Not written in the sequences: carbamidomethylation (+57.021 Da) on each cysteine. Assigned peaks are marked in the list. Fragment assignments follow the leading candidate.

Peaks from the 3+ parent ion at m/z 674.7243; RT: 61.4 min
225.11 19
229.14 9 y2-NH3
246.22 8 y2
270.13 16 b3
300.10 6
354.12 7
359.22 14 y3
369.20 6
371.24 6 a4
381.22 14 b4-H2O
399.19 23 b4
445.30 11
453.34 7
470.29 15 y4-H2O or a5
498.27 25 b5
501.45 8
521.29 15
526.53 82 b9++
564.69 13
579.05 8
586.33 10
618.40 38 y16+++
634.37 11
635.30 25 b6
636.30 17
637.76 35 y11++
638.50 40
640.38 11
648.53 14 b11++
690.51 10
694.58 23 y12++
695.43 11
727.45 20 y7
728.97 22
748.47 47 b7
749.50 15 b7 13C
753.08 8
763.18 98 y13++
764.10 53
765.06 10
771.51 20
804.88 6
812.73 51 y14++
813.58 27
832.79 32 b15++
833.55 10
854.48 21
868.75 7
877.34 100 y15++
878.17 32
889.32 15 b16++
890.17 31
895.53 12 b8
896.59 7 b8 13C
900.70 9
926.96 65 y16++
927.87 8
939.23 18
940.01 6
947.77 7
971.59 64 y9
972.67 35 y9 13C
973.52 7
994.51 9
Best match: GLVEVHLFRPFPAAEIVK (99%)
PTMs: none; Calculated mass: 2021.1462 Da; Error: +2.4 ppm; Explained intensity: 64%; Bonds covered: 11 of 17; Observed mass: 2021.151 Da; Cleavage: one end was not made by the enzyme; Residues the ladder does not order: G1-L2, P10-F11, P12-E15, V17-K18

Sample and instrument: The sample was taken from Cutibacterium granulosum DSM 20700. Digestion: trypsin. The mass spectrometer used was Orbitrap Fusion Lumos, with CID as the fragmentation method. Fragment m/z values are accurate only to about 0.5.